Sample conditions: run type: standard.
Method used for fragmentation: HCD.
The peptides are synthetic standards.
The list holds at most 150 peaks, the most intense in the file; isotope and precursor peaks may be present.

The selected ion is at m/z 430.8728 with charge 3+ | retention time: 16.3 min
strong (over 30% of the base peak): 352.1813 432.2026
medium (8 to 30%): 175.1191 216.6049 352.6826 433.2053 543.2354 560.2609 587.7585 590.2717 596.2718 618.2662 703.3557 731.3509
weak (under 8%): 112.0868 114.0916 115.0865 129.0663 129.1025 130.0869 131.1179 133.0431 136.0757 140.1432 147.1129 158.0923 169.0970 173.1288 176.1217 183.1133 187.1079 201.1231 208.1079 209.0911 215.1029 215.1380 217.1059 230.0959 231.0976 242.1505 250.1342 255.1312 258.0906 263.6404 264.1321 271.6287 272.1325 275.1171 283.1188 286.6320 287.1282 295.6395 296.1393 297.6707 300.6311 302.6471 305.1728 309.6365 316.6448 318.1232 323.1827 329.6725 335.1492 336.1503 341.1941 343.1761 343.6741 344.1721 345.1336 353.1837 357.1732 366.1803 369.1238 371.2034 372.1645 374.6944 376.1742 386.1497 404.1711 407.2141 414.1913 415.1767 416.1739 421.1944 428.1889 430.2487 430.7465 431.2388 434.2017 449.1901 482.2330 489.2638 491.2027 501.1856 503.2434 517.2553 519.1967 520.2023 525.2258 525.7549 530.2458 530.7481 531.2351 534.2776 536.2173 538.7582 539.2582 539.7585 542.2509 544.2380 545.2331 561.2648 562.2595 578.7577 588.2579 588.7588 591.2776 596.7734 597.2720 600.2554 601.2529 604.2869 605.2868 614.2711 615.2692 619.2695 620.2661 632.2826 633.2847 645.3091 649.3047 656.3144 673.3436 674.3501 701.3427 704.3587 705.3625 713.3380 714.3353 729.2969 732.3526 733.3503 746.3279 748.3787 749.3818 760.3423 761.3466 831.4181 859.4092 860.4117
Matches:
  VDRC[Carbamidomethyl]SLQPC[Carbamidomethyl]R - 0.99
Elemental formula: C50H87N19O17S2
Matched intensity: 51%
Bonds covered: 9 of 9
Assignments: 175.12: y(1)+ | 335.15: y(2)+ | 216.60: y(3)++ | 560.26: y(4)+ | 673.34: y(5)+ | 538.76: y(8)++ | 596.27: y(9)++ | 215.10: b(2)+ | 371.20: b(3)+ | 531.24: b(4)+ | 618.27: b(5)+ | 309.64: b(5)++ | 731.35: b(6)+ | 366.18: b(6)++ | 859.41: b(7)+ | 158.09: y(1)-NH3+ | 318.12: y(2)-NH3+ | 414.19: y(3)-H2O+ | 415.18: y(3)-NH3+ | 542.25: y(4)-H2O+ | 543.24: y(4)-NH3+ | 656.31: y(5)-NH3+ | 530.25: y(8)-NH3++ | 587.76: y(9)-NH3++ | 600.26: b(5)-H2O+ | 300.63: b(5)-H2O++ | 713.34: b(6)-H2O+ | 357.17: b(6)-H2O++ | 187.11: a(2)+ | 503.24: a(4)+ | 590.27: a(5)+ | 703.36: a(6)+ | 831.42: a(7)+ | 173.13: internal-SL-CO | 183.11: internal-SL-H2O | 201.12: internal-SL | 230.10: internal-PC[Carbamidomethyl]-CO | 242.15: internal-LQ | 258.09: internal-PC[Carbamidomethyl] | 386.15: internal-QPC[Carbamidomethyl] | 404.17: internal-RC[Carbamidomethyl]S | 517.26: internal-RC[Carbamidomethyl]SL | 519.20: internal-DRC[Carbamidomethyl]S | 112.09: Imm-R-NH3 | 133.04: Imm-C(cam) | 176.12: y(1)+ 13C | 217.11: y(3)++ 13C | 336.15: y(2)+ 13C | 520.20: internal-DRC[Carbamidomethyl]S 13C | 530.75: y(8)-NH3++ 13C | 539.26: y(8)++ 13C | 539.76: y(8)++ 13C2 | 544.24: y(4)-NH3+ 13C | 561.26: y(4)+ 13C | 588.26: y(9)-NH3++ 13C | 588.76: y(9)-NH3++ 13C2 | 591.28: a(5)+ 13C | 596.77: y(9)++ 13C | 597.27: y(9)++ 13C2 | 619.27: b(5)+ 13C | 674.35: y(5)+ 13C | 704.36: a(6)+ 13C | 705.36: a(6)+ 13C2 | 714.34: b(6)-H2O+ 13C | 732.35: b(6)+ 13C | 733.35: b(6)+ 13C2 | 860.41: b(7)+ 13C